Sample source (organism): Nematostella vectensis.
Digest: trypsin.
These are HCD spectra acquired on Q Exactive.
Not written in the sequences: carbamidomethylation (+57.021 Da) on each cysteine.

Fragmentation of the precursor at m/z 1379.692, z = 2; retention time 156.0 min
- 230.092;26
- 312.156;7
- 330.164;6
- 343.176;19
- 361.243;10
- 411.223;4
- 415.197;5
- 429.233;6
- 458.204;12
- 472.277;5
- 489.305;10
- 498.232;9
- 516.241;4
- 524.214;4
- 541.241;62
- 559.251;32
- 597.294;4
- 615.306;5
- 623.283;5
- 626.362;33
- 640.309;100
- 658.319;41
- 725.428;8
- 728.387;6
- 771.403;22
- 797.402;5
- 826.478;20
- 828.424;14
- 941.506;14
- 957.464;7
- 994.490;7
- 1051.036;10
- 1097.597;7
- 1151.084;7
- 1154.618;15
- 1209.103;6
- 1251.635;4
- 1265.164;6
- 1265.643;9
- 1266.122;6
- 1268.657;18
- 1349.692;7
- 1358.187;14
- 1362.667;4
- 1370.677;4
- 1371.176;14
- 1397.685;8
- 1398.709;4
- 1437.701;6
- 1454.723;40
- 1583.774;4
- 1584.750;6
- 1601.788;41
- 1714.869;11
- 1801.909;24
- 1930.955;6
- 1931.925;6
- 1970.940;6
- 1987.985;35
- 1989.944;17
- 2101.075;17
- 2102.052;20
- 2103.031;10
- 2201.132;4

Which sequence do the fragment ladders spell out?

The precursor m/z of 1379.692 at charge 2+ translates to a neutral mass of 2757.369 Da.

Stepping through the y ions from the C-terminus, beginning from water plus a proton (19.018):
y? 361.243: +342.225 = a stretch that the mass alone does not identify
y? 489.305: +128.062 = Q
y? 626.362: +137.057 = H
y? 725.428: +99.066 = V
y? 826.478: +101.050 = T
y? 941.506: +115.028 = D
y? 1097.597: +156.091 = a gap that fits R, or G + V (order open)
y? 1154.618: +57.021 = G
y? 1268.657: +114.039 = N
y? 1397.685: +129.028 = E
y? 1454.723: +57.038 = G
y? 1601.788: +147.065 = F
y? 1714.869: +113.081 = L/I
y? 1801.909: +87.040 = S
y? 1930.955: +129.046 = E
y? 1987.985: +57.030 = G
y? 2101.075: +113.090 = L/I
From the final y ion to the full peptide (MH+): 657.30 = a stretch that the mass alone does not identify

Here is the b series, read from the N-terminus and starting from a proton (1.007):
b? 230.092: +229.085 = a gap that fits D + N (order open)
b? 343.176: +113.084 = L/I
b? 458.204: +115.028 = D
b? 559.251: +101.047 = T
b? 658.319: +99.068 = V
b? 771.403: +113.084 = L/I
b? 828.424: +57.021 = G
b? 957.464: +129.040 = E

Reading, N- to C-terminus: [229.085 Da]LDTVLGESLFGENG[156.091 Da]DTVHQ[342.225 Da] (unresolved stretches are given as masses). Mass does not tell L from I, so L stands for either.

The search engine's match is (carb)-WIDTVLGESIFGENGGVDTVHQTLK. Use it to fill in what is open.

- (carb)-W: calculated 229.085, observed 229.085
- GV: calculated 156.090, observed 156.091
- TLK: calculated 342.227, observed 342.225
Total: 2757.361 Da calculated, 2757.369 Da from the precursor.

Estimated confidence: probable, 90%
Marked peaks: 361.243 y3, 489.305 y4, 626.362 y5, 725.428 y6, 826.478 y7, 941.506 y8, 1097.597 y10, 1154.618 y11, 1268.657 y12, 1397.685 y13, 1454.723 y14, 1601.788 y15, 1714.869 y16, 1801.909 y17, 1930.955 y18, 1987.985 y19, 994.490 y19^2+, 2101.075 y20, 1051.036 y20^2+, 1151.084 y22^2+, 230.092 b1, 343.176 b2, 458.204 b3, 559.251 b4, 658.319 b5, 771.403 b6, 828.424 b7, 957.464 b8, 472.277 y4-NH3, 1251.635 y12-NH3, 1437.701 y14-NH3, 1583.774 y15-H2O, 1584.750 y15-NH3, 1970.940 y19-NH3, 541.241 b4-H2O, 640.309 b5-H2O, 1370.677 p-H2O^2+, 1371.176 p-NH3^2+, 312.156 internal IDT-H2O, 330.164 internal IDT, 429.233 internal IDTV